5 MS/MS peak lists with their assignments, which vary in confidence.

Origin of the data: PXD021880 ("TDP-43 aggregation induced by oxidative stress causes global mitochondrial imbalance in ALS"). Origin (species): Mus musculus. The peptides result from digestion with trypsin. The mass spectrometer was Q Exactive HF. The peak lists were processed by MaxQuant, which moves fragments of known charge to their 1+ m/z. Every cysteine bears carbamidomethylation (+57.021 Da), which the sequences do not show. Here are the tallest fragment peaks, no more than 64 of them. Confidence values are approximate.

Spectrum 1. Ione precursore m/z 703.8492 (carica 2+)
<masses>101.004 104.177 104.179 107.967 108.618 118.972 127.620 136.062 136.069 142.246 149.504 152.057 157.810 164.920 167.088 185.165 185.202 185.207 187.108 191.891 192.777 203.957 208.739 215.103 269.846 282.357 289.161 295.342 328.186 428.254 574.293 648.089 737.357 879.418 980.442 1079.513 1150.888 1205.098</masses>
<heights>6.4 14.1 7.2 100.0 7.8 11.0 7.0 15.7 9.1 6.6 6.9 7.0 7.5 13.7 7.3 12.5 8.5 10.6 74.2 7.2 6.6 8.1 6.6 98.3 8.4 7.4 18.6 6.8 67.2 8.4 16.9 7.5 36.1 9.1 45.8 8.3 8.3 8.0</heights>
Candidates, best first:
  DVLAEFNEGGSLR: 90%
Backbone bonds with an ion: 3 of 12
Protein's organism: Mus musculus
Annotation: {"879.418": "y8", "1079.513": "y10 +AE", "215.103": "b2 +DV", "328.186": "b3 +L", "187.108": "a2"}

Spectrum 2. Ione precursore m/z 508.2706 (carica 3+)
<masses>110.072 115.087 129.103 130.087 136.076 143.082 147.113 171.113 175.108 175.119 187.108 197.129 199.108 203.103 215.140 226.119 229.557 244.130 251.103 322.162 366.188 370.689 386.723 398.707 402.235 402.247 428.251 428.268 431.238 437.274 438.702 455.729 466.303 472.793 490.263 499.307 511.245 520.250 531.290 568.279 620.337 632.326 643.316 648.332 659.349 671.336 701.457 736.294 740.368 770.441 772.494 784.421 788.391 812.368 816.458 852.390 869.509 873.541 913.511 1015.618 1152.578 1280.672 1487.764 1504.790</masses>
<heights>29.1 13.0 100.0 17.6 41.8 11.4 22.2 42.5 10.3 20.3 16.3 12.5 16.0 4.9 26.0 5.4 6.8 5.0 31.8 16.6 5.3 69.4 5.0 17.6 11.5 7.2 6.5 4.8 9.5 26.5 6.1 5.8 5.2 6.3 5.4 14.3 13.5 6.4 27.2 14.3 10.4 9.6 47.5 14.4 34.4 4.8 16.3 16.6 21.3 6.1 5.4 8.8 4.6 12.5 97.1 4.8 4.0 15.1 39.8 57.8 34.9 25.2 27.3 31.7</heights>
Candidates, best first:
  ELKLENHQENLR: 99%
Backbone bonds with an ion: 9 of 11
Protein's organism: Mus musculus
Annotation: {"175.119": "y1 +R", "402.247": "y3 +NL", "531.290": "y4 +E", "659.349": "y5 +Q", "398.707": "y6++ +H", "455.729": "y7++ +N", "520.250": "y8++ +E", "1152.578": "y9 +L", "1280.672": "y10 +K", "511.245": "y8-H2O++", "568.279": "y9-NH3++", "632.326": "y10-NH3++", "466.303": "b4-H2O", "215.140": "a2", "110.072": "immonium H"}

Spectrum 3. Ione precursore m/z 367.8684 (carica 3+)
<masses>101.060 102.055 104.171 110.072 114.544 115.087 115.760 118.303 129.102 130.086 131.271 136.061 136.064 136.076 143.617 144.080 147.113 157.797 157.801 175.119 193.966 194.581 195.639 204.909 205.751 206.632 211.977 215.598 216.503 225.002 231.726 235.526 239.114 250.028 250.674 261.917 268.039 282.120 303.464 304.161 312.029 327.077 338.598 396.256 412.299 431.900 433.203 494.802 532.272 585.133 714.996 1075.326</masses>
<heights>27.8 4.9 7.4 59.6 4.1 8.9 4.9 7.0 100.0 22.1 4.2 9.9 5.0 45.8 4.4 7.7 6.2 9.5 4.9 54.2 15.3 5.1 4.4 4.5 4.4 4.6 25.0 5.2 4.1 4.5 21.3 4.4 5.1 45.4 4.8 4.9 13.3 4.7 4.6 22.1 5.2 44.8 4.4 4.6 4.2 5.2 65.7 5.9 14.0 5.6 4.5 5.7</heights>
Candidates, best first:
  KKEPSVEER: 99%
Backbone bonds with an ion: 5 of 8
Protein's organism: Mus musculus
Annotation: {"175.119": "y1 +R", "304.161": "y2 +E", "433.203": "y3 +E", "532.272": "y4 +V", "129.102": "b2++ +KK", "102.055": "immonium E"}

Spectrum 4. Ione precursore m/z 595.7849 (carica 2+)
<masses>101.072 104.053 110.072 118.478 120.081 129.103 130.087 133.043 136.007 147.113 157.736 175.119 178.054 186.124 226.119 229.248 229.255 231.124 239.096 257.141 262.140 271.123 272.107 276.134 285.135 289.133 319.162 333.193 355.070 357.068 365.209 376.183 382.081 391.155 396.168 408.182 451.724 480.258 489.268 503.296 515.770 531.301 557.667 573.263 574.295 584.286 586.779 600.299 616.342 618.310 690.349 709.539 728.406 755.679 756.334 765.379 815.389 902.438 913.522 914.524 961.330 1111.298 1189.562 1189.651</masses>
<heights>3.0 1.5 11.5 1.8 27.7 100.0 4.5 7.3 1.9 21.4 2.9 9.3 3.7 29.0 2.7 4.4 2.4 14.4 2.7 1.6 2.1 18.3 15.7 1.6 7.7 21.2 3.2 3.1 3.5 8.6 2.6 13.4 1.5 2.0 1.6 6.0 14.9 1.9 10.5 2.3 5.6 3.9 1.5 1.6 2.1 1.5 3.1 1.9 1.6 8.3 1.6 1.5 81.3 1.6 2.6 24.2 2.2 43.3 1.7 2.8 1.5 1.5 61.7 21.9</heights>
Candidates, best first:
  CKHFELGGDK: 99%
Backbone bonds with an ion: 9 of 9
Protein's organism: Mus musculus
Annotation: {"147.113": "y1 +K", "262.140": "y2 +D", "319.162": "y3 +G", "376.183": "y4 +G", "489.268": "y5 +L", "618.310": "y6 +E", "765.379": "y7 +F", "902.438": "y8 +H", "451.724": "y8++", "515.770": "y9++ +K", "289.133": "b2 +CK", "573.263": "b4 +HF", "815.389": "b6 +EL", "129.103": "y1-H2O", "130.087": "y1-NH3", "600.299": "y6-H2O", "271.123": "b2-H2O", "272.107": "b2-NH3", "408.182": "b3-H2O", "133.043": "a1", "586.779": "p-H2O++", "110.072": "immonium H", "120.081": "immonium F"}

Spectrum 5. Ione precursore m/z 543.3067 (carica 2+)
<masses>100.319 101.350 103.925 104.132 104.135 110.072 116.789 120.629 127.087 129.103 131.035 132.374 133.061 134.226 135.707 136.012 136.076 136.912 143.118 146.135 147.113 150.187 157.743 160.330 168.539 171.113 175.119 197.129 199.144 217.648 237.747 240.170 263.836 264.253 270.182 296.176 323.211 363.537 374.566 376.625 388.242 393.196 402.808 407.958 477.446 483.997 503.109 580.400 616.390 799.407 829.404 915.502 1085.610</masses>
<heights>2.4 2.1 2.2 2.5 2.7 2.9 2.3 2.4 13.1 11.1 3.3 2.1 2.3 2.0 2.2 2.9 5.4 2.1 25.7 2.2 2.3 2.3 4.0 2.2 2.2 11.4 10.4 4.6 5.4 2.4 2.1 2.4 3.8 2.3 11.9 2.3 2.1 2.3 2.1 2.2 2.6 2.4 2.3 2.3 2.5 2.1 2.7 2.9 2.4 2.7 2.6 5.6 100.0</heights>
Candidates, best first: no confident match